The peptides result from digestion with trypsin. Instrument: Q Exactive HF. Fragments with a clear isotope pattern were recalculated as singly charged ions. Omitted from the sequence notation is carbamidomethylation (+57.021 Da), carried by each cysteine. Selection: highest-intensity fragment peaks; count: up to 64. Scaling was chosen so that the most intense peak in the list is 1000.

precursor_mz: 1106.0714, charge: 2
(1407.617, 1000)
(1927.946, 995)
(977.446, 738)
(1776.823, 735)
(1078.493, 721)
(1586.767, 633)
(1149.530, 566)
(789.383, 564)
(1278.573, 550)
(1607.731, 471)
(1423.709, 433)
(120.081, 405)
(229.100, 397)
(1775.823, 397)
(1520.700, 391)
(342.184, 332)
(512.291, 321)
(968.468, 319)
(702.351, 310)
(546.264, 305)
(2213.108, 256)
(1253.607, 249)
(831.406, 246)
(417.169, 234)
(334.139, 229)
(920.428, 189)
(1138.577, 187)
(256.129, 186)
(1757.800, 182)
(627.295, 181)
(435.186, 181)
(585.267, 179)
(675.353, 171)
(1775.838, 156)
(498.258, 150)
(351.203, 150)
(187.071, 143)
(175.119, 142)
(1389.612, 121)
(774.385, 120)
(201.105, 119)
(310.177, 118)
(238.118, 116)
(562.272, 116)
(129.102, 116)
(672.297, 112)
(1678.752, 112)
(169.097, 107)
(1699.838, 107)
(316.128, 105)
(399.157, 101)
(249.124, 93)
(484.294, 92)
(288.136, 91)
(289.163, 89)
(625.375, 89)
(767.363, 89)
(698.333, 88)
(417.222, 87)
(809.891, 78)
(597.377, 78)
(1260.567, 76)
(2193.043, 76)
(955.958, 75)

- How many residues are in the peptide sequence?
  The peptide is 20 residues long.

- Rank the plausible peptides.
  LGIPMIYGIDAVHGHNNVYK, 99%

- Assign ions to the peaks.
  y1-H2O 129.102, y2 310.177, int IPM 342.184, a5 484.294, b5 512.291, int PMIYG 562.272, a6 597.377, b6 625.375, y11^2 627.295, int PMIYGI 675.353, y6 774.385, y7 831.406, y17-NH3^2 955.958, y8 968.468, y10 1138.577, y11 1253.607, y13 1423.709, y14 1586.767, y15 1699.838, y17 1927.946

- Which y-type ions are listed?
  y2, y6, y7, y8, y10, y11, y13, y14, y15 and y17.